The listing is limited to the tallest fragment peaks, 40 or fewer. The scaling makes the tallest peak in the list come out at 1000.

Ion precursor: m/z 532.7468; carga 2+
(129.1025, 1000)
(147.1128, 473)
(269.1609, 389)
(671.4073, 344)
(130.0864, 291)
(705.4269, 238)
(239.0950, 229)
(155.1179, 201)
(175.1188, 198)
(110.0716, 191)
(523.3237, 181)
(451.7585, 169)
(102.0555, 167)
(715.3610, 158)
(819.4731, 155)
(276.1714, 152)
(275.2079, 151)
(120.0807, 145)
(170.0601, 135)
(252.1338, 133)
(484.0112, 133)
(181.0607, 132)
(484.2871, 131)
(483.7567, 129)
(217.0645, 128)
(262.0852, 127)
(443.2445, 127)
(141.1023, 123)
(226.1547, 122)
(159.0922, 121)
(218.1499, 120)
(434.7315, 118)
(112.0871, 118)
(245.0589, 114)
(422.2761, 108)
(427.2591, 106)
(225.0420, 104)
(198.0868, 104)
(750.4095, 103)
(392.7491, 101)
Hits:
* M(ox)NS(ph)LTFKK | 90%
* M(ox)NSLT(ph)FKK | 5%
The site of the modification is ambiguous.
Chemical formula: C43H74N11O16PS; Mass error: +1.6 ppm; Share of listed intensity explained: 43%; Species: Homo sapiens
Ion assignments for the leading candidate: y_1 at 147.1128, y_2 at 275.2079, y_3 at 422.2761, y_4 at 523.3237, b_2 at 262.0852, y_1-H2O at 129.1025, y_1-NH3 at 130.0864, y_6-H3PO4 at 705.4269, y_7-H3PO4 at 819.4731, b_2-CH4SO at 198.0868, b_2-NH3 at 245.0589, p-H3PO4^2 at 483.7567, imm F at 120.0807

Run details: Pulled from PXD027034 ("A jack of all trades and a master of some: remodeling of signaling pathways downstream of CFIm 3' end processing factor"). The sample was taken from Homo sapiens. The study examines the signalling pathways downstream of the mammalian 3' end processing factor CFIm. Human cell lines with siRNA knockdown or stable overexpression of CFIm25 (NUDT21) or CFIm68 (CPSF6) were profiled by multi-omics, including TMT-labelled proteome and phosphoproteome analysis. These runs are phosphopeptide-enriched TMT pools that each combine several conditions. Sample conditions: material: cultured cells (cell line). The mass spectrometer was Q Exactive HF.